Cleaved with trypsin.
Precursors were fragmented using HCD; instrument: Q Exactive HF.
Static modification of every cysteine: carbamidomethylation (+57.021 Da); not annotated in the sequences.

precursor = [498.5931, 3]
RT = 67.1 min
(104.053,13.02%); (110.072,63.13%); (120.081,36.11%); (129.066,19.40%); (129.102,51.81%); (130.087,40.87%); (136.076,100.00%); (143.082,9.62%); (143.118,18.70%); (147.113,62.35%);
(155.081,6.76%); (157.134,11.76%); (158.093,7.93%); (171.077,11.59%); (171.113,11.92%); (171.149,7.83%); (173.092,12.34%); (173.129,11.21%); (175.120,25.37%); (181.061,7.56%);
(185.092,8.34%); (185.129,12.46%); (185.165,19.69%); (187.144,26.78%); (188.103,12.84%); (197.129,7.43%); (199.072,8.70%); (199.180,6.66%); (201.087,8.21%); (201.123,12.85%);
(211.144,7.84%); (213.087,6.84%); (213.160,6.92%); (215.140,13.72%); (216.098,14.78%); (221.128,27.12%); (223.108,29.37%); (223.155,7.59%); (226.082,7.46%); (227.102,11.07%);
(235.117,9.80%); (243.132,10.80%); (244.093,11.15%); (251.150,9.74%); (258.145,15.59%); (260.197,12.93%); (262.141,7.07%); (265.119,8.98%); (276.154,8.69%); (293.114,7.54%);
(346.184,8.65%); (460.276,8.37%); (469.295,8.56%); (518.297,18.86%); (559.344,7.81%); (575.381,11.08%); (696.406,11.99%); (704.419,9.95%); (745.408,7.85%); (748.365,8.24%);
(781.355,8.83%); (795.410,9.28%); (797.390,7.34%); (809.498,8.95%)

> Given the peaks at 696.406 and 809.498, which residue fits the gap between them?
gap=113.092; residue=leucine or isoleucine (L/I); residue mass=113.084

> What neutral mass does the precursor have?
1492.757 Da, which is the difference m/z − 1.00728 multiplied by 3.

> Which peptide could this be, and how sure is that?
- NTENPEIHVAIEK, near certain, 99%

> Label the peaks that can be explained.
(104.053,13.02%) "unassigned"; (110.072,63.13%) "H immonium"; (120.081,36.11%) "unassigned"; (129.066,19.40%) "unassigned"; (129.102,51.81%) "y(1)-H2O"; (130.087,40.87%) "y(1)-NH3"; (136.076,100.00%) "unassigned"; (143.082,9.62%) "unassigned"; (143.118,18.70%) "unassigned"; (147.113,62.35%) "y(1)";
(155.081,6.76%) "unassigned"; (157.134,11.76%) "unassigned"; (158.093,7.93%) "unassigned"; (171.077,11.59%) "unassigned"; (171.113,11.92%) "unassigned"; (171.149,7.83%) "unassigned"; (173.092,12.34%) "unassigned"; (173.129,11.21%) "unassigned"; (175.120,25.37%) "unassigned"; (181.061,7.56%) "unassigned";
(185.092,8.34%) "unassigned"; (185.129,12.46%) "unassigned"; (185.165,19.69%) "unassigned"; (187.144,26.78%) "unassigned"; (188.103,12.84%) "a(2)"; (197.129,7.43%) "unassigned"; (199.072,8.70%) "b(2)-NH3"; (199.180,6.66%) "unassigned"; (201.087,8.21%) "unassigned"; (201.123,12.85%) "unassigned";
(211.144,7.84%) "unassigned"; (213.087,6.84%) "unassigned"; (213.160,6.92%) "unassigned"; (215.140,13.72%) "unassigned"; (216.098,14.78%) "b(2)"; (221.128,27.12%) "unassigned"; (223.108,29.37%) "unassigned"; (223.155,7.59%) "unassigned"; (226.082,7.46%) "unassigned"; (227.102,11.07%) "unassigned";
(235.117,9.80%) "unassigned"; (243.132,10.80%) "unassigned"; (244.093,11.15%) "unassigned"; (251.150,9.74%) "unassigned"; (258.145,15.59%) "y(2)-H2O"; (260.197,12.93%) "unassigned"; (262.141,7.07%) "unassigned"; (265.119,8.98%) "unassigned"; (276.154,8.69%) "y(2)"; (293.114,7.54%) "unassigned";
(346.184,8.65%) "unassigned"; (460.276,8.37%) "y(4)"; (469.295,8.56%) "unassigned"; (518.297,18.86%) "y(9)²⁺"; (559.344,7.81%) "y(5)"; (575.381,11.08%) "unassigned"; (696.406,11.99%) "y(6)"; (704.419,9.95%) "unassigned"; (745.408,7.85%) "unassigned"; (748.365,8.24%) "unassigned";
(781.355,8.83%) "unassigned"; (795.410,9.28%) "unassigned"; (797.390,7.34%) "unassigned"; (809.498,8.95%) "y(7)"

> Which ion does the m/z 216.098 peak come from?
The ion observed at m/z 216.098 is b(2). It represents the first 2 residues (NT), charge 1+.

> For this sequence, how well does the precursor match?
The error is +3.5 ppm, given a calculated m/z of 498.5913.

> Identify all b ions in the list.
b2.